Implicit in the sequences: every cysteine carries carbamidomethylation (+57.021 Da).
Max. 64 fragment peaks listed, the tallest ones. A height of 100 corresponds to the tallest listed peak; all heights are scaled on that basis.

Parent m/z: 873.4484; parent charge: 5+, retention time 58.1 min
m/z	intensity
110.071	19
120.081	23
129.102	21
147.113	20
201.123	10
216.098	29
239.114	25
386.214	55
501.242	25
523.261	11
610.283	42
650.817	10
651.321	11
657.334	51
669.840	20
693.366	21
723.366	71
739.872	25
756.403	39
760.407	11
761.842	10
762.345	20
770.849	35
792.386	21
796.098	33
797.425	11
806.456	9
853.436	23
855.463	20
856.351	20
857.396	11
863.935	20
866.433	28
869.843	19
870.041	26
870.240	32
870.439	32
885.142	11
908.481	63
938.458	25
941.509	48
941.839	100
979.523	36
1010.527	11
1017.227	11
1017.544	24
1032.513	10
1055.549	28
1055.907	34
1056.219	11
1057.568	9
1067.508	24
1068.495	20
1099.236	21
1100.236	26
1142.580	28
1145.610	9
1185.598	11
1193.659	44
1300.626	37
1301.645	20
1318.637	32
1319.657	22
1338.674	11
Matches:
* HTLEEISQEMDNLVAEHPGLVSKVNIGSSFENRPMNVLK isolated at M+1 | 0.90
Elemental formula: C188H305N53O62S2 | Bonds covered: 14 of 38 | Protein's organism: Homo sapiens | Measured neutral mass: 4362.206 Da (M+1 peak)
Fragment annotation: 110.07 Imm-H, 120.08 Imm-F, 129.10 y_1-H2O, 147.11 y_1, 201.12 int. IS, 216.10 int. SQ, 239.11 b_2, 610.28 b_5, 723.37 b_6, 739.87 y_13++, 761.84 b_13-H2O++, 762.35 b_13-NH3++, 770.85 b_13++, 792.39 b_7-H2O, 796.10 y_22+++, 853.44 y_15++, 869.84 precursor-NH3^5, 870.04 precursor-NH3^5 isotope, 870.24 precursor-NH3^5 2nd isotope, 870.44 precursor-NH3^5 3rd isotope, 908.48 y_25+++, 938.46 b_8, 941.51 y_26+++, 941.84 y_26+++ isotope, 1010.53 y_18++, 1017.23 y_28+++, 1055.55 y_29+++, 1067.51 b_9, 1099.24 y_30+++, 1193.66 y_22++

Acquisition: The sample analysed here came from Homo sapiens. Fragmentation = HCD.